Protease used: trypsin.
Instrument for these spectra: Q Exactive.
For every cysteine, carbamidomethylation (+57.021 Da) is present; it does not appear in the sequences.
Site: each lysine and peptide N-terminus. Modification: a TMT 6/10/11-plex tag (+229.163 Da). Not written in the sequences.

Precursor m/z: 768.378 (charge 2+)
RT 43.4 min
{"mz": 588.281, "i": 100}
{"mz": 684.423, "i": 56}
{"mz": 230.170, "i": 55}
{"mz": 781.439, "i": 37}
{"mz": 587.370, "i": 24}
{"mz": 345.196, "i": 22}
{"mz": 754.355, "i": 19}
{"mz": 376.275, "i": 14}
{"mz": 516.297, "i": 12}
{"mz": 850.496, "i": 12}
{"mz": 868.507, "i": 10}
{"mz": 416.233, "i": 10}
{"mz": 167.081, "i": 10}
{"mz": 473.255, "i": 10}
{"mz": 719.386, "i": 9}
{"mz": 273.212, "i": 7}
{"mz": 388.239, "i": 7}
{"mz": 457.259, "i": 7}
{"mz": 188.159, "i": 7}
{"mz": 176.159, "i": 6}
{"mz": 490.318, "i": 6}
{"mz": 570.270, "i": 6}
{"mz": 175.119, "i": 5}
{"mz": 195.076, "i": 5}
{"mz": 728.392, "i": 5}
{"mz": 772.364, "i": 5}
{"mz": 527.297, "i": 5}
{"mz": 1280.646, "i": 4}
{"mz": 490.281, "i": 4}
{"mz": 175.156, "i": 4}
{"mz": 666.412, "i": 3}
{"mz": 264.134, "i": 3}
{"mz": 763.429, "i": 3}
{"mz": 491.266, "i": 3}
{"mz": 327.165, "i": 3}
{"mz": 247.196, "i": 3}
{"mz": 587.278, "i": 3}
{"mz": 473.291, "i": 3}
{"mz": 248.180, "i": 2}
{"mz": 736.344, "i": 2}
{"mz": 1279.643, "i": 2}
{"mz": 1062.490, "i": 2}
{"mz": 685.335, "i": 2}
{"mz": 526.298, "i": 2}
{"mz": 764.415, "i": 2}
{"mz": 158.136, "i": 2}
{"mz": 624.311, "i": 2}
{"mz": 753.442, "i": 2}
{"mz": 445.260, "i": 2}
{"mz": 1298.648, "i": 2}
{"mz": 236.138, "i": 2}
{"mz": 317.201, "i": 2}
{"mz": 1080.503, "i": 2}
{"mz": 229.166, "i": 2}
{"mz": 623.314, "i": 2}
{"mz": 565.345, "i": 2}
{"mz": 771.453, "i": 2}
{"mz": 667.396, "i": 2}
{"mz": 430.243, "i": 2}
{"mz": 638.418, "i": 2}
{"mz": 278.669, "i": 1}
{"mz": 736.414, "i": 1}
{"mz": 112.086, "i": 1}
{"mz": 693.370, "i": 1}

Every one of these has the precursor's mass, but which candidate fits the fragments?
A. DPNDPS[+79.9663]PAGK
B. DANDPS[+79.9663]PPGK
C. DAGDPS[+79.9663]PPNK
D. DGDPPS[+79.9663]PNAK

The peptide is DAGDPS[+79.9663]PPNK (C).

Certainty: 0.99
Labelled peaks: 588.28 -> b4; 684.42 -> y4; 230.17 -> cleaved tag; 587.37 -> y3; 345.20 -> b1; 754.36 -> b6-H3PO4; 376.28 -> y1; 850.50 -> y6-H3PO4; 416.23 -> b2; 473.26 -> b3; 719.39 -> prec-H3PO4 2+; 388.24 -> a2; 490.32 -> y2; 570.27 -> b4-H2O; 666.41 -> y4-H2O; 587.28 -> y9-H2O 2+; 473.29 -> y2-NH3; 685.34 -> b5; 753.44 -> y5-H3PO4; 445.26 -> a3; 317.20 -> a1; 667.40 -> y4-NH3